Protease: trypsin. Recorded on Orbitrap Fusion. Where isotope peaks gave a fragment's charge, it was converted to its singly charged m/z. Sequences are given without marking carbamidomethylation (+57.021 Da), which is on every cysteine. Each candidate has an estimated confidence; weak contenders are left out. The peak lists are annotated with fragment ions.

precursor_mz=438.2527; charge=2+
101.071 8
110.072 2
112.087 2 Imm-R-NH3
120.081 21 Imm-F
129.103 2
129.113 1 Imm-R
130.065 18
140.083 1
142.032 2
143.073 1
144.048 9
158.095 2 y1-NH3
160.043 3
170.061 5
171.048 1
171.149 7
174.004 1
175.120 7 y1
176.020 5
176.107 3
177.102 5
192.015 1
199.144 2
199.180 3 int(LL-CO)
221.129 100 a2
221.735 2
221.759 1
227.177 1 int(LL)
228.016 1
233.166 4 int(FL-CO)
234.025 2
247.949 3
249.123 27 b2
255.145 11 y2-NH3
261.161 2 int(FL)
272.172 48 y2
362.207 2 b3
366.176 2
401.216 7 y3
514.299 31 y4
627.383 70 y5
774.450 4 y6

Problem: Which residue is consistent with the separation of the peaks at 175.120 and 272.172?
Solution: Taking the difference yields 97.052, in agreement with proline (P), residue mass 97.053.

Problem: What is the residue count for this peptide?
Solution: Length: 7 residues.

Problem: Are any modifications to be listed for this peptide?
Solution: No.

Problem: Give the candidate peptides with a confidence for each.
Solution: TFLLEPR
Chance of being right: 0.98

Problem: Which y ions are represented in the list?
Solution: y1, y2, y3, y4, y5 and y6.

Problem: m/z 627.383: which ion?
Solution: The signal at m/z 627.383 is annotated y5: the last 5 residues (LLEPR), charge 1+.